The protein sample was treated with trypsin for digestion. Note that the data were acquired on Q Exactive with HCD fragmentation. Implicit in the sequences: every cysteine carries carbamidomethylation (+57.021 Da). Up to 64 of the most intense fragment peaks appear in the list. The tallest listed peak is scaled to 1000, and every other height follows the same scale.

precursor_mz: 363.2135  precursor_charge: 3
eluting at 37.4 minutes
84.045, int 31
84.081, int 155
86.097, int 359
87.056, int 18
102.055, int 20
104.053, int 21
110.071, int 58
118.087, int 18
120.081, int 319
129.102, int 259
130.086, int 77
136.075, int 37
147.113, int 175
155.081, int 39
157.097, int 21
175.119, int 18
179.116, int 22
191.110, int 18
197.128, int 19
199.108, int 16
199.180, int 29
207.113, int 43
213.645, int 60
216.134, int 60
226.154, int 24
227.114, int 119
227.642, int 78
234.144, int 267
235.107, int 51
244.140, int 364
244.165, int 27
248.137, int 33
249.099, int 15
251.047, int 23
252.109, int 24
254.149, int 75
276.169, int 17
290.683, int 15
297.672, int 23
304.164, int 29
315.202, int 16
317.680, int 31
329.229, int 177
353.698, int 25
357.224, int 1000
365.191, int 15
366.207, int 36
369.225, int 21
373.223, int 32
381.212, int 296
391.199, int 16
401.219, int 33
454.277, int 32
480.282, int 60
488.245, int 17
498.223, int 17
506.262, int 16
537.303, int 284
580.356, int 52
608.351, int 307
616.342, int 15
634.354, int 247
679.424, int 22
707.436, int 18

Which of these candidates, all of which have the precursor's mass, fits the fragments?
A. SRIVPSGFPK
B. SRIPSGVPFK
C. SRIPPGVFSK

C, which is SRIPPGVFSK. Totals of matched b and y ions: 6 for A, 9 for B and 16 for C.

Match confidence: 0.99
Fragment assignments: 84.081 -> immonium K-NH3 | 86.097 -> immonium L/I | 120.081 -> immonium F | 129.102 -> y1-H2O | 130.086 -> y1-NH3 | 147.113 -> y1 | 155.081 -> internal PG | 157.097 -> internal GV | 179.116 -> b3++ | 191.110 -> y3++ | 207.113 -> internal FS-CO | 216.134 -> y2-H2O | 227.114 -> b2-NH3 | 227.642 -> b4++ | 234.144 -> y2 | 235.107 -> internal FS | 244.140 -> b2 | 254.149 -> internal PGV | 276.169 -> b5++ | 304.164 -> internal GVF | 317.680 -> y6++ | 329.229 -> a3 | 357.224 -> b3 | 366.207 -> y7++ | 381.212 -> y3 | 391.199 -> internal GVFS | 401.219 -> internal PGVF | 454.277 -> b4 | 480.282 -> y4 | 537.303 -> y5 | 580.356 -> a6 | 608.351 -> b6 | 616.342 -> y6-H2O | 634.354 -> y6